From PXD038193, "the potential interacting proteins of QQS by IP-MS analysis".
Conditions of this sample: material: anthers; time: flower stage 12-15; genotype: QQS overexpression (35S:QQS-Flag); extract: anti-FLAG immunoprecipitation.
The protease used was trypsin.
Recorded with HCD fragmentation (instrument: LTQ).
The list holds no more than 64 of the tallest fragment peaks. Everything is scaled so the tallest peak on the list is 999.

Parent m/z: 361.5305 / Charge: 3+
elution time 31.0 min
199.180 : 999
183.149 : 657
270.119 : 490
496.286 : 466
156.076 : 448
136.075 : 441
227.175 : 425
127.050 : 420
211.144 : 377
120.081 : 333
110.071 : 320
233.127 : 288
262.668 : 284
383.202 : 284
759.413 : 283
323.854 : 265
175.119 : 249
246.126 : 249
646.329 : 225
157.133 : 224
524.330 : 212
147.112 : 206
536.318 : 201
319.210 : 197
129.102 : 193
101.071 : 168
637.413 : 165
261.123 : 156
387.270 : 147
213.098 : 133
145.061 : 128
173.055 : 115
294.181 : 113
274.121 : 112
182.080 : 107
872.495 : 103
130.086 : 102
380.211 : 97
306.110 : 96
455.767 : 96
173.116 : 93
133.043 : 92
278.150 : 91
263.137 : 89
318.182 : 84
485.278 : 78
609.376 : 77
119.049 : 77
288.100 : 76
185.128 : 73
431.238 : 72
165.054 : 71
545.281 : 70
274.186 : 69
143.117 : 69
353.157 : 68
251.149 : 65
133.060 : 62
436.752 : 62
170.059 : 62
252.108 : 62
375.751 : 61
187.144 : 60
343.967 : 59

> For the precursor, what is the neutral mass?
1081.570 Da; that is (m/z − 1.00728) times 3.

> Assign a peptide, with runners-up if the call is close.
GDC[Carbamidomethyl]LLHLVR
Chance of being right: 99%

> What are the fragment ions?
110.071 = imm H, 133.043 = imm C(cam), 145.061 = a2, 173.055 = b2, 175.119 = y1, 262.668 = y4++, 274.186 = y2, 319.210 = y5++, 375.751 = y6++, 387.270 = y3, 455.767 = y7++, 524.330 = y4, 637.413 = y5
Likely co-fragmented peptide: IPLLTNHFK, 3+, precursor 361.55. Ions: 147.112 = y1, 211.144 = b2, 294.181 = y2, 431.238 = y3, 545.281 = y4, 646.329 = y5, 759.413 = y6, 872.495 = y7